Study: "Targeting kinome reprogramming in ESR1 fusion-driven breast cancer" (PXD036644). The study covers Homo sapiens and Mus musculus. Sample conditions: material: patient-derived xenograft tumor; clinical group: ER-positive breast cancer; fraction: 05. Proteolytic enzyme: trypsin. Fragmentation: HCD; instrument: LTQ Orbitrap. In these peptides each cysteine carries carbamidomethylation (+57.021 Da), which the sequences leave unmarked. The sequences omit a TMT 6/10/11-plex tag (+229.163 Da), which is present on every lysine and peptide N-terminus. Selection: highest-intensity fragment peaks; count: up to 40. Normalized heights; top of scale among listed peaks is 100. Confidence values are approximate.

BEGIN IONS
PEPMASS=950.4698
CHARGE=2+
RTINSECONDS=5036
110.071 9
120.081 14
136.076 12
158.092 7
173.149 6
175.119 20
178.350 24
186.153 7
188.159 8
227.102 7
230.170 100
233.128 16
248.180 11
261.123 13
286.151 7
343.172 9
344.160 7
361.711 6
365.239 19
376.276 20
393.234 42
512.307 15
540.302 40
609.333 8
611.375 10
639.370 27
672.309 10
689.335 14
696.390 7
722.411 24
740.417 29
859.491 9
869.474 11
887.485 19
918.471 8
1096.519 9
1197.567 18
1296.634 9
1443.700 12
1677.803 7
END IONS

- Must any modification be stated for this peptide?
  Yes, report oxidation on M10.

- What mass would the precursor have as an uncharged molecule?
  It comes to 1898.925 Da, via (m/z − 1.00728) × 2.

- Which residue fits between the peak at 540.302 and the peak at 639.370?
  For a gap of 99.068, the match is valine (V), with residue mass 99.068.

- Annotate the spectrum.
  y1 at 175.119; b1 at 393.234; b2 at 540.302; b3 at 639.370; b4 at 740.417; b5 at 887.485; y1-NH3 at 158.092; y6-CH4SO at 689.335; y9-CH4SO at 1096.519; y10-CH4SO at 1197.567; y11-CH4SO at 1296.634; y11-NH3²⁺ at 672.309; y12-CH4SO at 1443.700; b4-H2O at 722.411; b5-H2O at 869.474; a1 at 365.239; a2 at 512.307; a3 at 611.375; a5 at 859.491; p-CH4SO²⁺ at 918.471; internal-PY-CO at 233.128; internal-PY at 261.123; immonium F at 120.081; immonium Y at 136.076; intact tag at 230.170

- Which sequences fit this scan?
  YFVTFPYPYM(+15.99)NGR
Confidence in the match: 0.99
Alternatives: none in contention

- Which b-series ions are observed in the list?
  b1, b2, b3, b4 and b5.

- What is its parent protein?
  Leucine--tRNA ligase, cytoplasmic (LARS1, Q9P2J5, Homo sapiens), residues 46 to 58 (other genes whose proteins hold it: 1).